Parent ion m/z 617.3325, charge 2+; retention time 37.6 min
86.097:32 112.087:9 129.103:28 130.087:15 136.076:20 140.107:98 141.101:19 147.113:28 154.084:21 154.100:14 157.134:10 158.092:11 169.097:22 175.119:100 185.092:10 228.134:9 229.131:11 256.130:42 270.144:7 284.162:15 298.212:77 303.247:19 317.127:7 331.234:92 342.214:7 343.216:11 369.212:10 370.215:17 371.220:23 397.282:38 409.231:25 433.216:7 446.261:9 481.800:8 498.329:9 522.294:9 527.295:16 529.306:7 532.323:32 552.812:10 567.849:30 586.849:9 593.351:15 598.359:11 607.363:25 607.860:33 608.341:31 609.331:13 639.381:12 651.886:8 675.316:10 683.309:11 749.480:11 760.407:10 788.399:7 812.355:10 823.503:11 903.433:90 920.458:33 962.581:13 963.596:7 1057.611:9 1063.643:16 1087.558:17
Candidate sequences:
#1 ERFQNLDK(prop)K [0.90]
PTMs: propionylation on K8
Chemical formula: C54H88N16O17
Theoretical neutral mass: 1232.6513 Da
Precursor mass error: -0.7 ppm
Share of listed intensity explained: 26%
Bond coverage: 6 of 8
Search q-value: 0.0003
Protein match: Actin-related protein 2/3 complex subunit 1B (ARPC1B, O15143)
Protein positions: 300-308
Precursor neutral mass: 1232.650 Da
Order not fixed by the main ion series: R2-F3, Q4-N5
Peak labels:
mz,ion
86.097,immonium L/I
112.087,immonium R-NH3
129.103,y1-H2O
130.087,y1-NH3
147.113,y1
331.234,y2
433.216,b3
446.261,y3
552.812,y8²⁺
675.316,b5
760.407,a6
788.399,b6
903.433,b7
1087.558,b8

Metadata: The sample was prepared from Homo sapiens. Protein digestion was performed with trypsin. Instrument and fragmentation method: Q Exactive HF, HCD.